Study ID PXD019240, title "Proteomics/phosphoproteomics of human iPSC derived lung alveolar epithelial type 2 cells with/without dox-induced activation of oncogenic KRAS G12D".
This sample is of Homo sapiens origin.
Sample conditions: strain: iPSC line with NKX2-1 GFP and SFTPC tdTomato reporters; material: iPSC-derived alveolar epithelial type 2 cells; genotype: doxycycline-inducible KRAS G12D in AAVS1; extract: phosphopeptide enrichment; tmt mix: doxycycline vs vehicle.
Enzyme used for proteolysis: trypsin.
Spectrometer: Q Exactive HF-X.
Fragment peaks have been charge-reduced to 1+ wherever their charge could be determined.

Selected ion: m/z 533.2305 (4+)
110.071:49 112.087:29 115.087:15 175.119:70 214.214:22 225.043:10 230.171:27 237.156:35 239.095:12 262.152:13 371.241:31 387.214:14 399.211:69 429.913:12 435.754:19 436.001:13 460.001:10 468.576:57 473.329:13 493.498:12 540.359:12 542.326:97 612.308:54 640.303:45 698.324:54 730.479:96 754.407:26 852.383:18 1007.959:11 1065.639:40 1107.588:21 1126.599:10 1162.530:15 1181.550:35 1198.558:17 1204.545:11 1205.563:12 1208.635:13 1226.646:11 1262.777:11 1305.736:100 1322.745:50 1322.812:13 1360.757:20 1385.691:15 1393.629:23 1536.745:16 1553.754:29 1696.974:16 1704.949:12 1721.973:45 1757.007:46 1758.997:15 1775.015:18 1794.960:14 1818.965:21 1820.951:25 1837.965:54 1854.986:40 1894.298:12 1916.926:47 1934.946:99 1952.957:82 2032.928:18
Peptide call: (+229.16)-SRS(+79.97)PDQRS(+79.97)EPSDHSR
Assignment confidence: 0.95
Close rivals: none
Mods: a TMT 6/10/11-plex tag on the N-terminus, phosphorylation on S3 and phosphorylation on S8 | Elemental formula: C75[13C]4H131N28[15N]O36P2 | Calculated mass: 2128.8891 Da | Precursor error: +1.8 ppm | Bond coverage: 7 of 14 | Protein: Tight junction protein 1 (TJP1, Q07157) | Protein positions: 313-327 | Precursor neutral mass: 2128.893 Da
Peak labels: 110.071 immonium H | 112.087 immonium R-17 | 175.119 y1 | 230.171 whole tag | 237.156 b2^2 | 262.152 y2 | 399.211 y3 | 542.326 b3-98 | 612.308 a3 | 640.303 b3 | 698.324 y6 | 754.407 b5-98 | 852.383 b5 | 1205.563 b8-98